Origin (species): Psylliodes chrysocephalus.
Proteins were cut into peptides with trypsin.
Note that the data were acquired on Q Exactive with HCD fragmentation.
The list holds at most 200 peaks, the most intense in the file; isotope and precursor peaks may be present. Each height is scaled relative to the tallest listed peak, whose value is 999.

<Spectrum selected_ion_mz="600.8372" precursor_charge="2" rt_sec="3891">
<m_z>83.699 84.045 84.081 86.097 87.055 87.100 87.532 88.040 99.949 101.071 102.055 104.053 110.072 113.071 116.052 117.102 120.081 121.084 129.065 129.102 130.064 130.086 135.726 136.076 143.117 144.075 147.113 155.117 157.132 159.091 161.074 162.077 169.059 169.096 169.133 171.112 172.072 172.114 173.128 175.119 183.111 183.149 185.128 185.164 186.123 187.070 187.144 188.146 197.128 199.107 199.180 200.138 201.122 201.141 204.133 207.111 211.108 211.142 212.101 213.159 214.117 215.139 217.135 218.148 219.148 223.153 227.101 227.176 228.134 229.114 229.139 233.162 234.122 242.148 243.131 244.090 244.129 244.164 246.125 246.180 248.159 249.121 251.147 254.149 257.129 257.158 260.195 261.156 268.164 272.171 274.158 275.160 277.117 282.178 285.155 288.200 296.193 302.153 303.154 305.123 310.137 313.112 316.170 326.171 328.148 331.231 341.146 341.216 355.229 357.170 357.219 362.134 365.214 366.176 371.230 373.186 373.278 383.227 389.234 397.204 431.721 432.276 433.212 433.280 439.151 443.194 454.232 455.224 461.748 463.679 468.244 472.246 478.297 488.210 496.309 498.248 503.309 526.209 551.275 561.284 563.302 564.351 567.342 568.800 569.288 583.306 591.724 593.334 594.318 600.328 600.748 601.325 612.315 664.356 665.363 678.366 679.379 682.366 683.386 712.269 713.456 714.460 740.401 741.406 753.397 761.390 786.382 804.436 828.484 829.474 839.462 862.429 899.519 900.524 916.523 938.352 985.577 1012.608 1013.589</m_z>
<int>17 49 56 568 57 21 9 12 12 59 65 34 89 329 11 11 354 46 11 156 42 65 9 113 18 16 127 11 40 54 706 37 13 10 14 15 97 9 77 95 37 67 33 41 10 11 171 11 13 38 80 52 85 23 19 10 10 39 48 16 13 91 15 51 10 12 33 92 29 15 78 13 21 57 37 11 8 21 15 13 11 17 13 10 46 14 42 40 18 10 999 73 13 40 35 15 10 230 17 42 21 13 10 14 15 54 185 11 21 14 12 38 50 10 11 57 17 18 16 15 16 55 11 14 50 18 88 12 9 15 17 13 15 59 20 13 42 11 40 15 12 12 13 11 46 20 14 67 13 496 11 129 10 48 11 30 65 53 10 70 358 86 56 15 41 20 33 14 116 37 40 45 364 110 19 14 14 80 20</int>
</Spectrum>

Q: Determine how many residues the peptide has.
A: It has 11 residues.

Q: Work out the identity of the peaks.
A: 147.113 = y1, 218.148 = y2, 331.231 = y3, 432.276 = y4, 503.309 = y5, 713.456 = y7, 828.484 = y8, 899.519 = y9, 1012.608 = y10, 302.153 = b2, 373.186 = b3, 488.210 = b4, 129.102 = y1-H2O, 130.086 = y1-NH3, 200.138 = y2-H2O, 201.122 = y2-NH3, 161.074 = a1, 274.158 = a2, 157.132 = internal LA-CO, 183.149 = internal PL-CO, 185.128 = internal LA, 187.070 = internal AD, 187.144 = internal TL-CO, 197.128 = internal TL-H2O, 211.142 = internal PL, 215.139 = internal TL, 282.178 = internal PLA, 326.171 = internal DPL, 383.227 = internal PLAT, 397.204 = internal LADP, 496.309 = internal PLATL, 84.081 = imm K-NH3, 86.097 = imm L/I, 88.040 = imm D, 104.053 = imm M, 87.100 = imm L/I iso1, 162.077 = a1 iso1, 188.146 = internal TL-CO iso1, 275.160 = a2 iso1, 303.154 = b2 iso1, 433.280 = y4 iso1, 714.460 = y7 iso1, 900.524 = y9 iso1

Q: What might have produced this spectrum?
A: [Carbamidomethyl]-MLADPLATLAK (fairly high)

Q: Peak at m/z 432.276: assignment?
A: The peak at m/z 432.276 is assigned to y4, which represents the last 4 residues (TLAK), charge 1+.

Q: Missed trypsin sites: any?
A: The peptide contains none.

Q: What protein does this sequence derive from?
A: Peroxiredoxin-5 (PSYICH_LOCUS14510, A0A9P0D5G5), residues 127 to 137.